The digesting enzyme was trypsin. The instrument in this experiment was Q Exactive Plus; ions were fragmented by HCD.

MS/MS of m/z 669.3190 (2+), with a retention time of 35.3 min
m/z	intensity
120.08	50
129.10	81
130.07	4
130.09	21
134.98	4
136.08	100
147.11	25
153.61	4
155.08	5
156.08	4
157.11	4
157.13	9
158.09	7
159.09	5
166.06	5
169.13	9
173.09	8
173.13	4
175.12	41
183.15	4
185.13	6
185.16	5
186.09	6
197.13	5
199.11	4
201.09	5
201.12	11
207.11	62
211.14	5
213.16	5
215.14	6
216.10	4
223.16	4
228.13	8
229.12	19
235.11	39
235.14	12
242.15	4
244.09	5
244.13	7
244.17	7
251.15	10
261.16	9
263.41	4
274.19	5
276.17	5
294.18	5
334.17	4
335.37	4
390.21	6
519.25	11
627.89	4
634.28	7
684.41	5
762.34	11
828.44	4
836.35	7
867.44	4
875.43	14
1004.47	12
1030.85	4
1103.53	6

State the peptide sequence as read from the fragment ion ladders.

In neutral form, the 2+ precursor at m/z 669.3190 has a mass of 1336.623 Da.

From a start of water plus a proton (19.018), the y ions read from the C-terminal end:
y1 175.12: +156.10 = R
y2 276.17: +101.05 = T
y3 390.21: +114.04 = N
y4 519.25: +129.04 = E
y5 634.28: +115.03 = D
y6 762.34: +128.06 = Q
y7 875.43: +113.09 = L/I
y8 1004.47: +129.04 = E
y9 1103.53: +99.06 = V
Gap between the last y ion and the whole peptide (MH+): 234.10 = possibly A + Y, or F + S, or H + P (order not shown)

In the b series, reading runs from the N-terminus and begins at a proton (1.007):
b2 235.11: +234.10 = possibly A + Y, or F + S, or H + P (order not shown)
b3 334.17: +99.06 = V

Sequence with mass gaps: [gap 234.10]VELQDENTR. I and L are not distinguished.

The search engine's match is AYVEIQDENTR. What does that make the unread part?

234.10 = AY (calculated 234.100)
Its calculated mass is 1336.626 Da, and the precursor gives 1336.623.

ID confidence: 0.99
Identified fragments:
136.08 → imm(Y)
207.11 → a2
175.12 → y1
235.11 → b2
229.12 → internal VE
875.43 → y7
1004.47 → y8
762.34 → y6
201.12 → internal VE-CO
519.25 → y4
158.09 → y1-NH3
634.28 → y5
390.21 → y3
1103.53 → y9
244.09 → internal QD
276.17 → y2
157.11 → y1-H2O
242.15 → internal IQ
216.10 → internal NT
334.17 → b3